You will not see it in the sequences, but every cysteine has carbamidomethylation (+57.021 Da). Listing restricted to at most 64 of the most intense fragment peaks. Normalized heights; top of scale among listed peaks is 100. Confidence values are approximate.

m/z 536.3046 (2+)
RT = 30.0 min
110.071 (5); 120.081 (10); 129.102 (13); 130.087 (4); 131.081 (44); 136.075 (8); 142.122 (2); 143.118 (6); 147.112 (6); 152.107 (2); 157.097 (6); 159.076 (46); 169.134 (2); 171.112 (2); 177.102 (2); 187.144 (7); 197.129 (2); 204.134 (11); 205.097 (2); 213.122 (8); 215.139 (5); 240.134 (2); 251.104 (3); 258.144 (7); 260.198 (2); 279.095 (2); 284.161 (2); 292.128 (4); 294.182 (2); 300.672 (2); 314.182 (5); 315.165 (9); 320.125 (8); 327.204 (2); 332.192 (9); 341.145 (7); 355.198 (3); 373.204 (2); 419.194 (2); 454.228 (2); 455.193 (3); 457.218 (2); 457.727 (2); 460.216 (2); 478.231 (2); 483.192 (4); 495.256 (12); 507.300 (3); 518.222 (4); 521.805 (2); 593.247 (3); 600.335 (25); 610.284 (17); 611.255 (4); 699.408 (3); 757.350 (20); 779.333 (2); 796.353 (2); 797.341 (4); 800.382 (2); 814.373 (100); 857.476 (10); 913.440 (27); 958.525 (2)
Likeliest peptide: LTSAVPGADIK - 0.90
Mods: none | Formula: C47H82N12O16 | Precursor mass error: -2.4 ppm | Intensity explained: 17% | Cleavages seen: 6 of 10 | Source protein: IQ motif and SEC7 domain-containing protein 1 (Iqsec1, Q8R0S2) | Organism: Mus musculus | Neutral mass: 1070.595 Da | Order not fixed by the main ion series: S3-A4, P6-D9
Peak assignments: 129.102 (y1-18), 130.087 (y1-17), 147.112 (y1), 187.144 (a2), 197.129 (b2-18), 215.139 (b2), 260.198 (y2), 284.161 (b3-18), 300.672 (y6^2), 355.198 (b4-18), 373.204 (b4), 600.335 (y6), 699.408 (y7), 857.476 (y9), 958.525 (y10)
Another precursor seems to contribute: SAVGFDYQGK (2+, m/z 536.26): 159.076 (b2), 204.134 (y2), 258.144 (b3), 315.165 (b4), 332.192 (y3), 495.256 (y4), 610.284 (y5), 757.350 (y6), 814.373 (y7), 913.440 (y8)

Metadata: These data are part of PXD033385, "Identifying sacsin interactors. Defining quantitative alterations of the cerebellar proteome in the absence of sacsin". Species listed for the study: Homo sapiens and Mus musculus. Sample conditions: strain: C57BL/6; material: cerebellum; genotype: wild type; extract: whole tissue lysate (8 M urea); method: Orbitrap Exploris 480. The protease used was trypsin. Fragmented by HCD.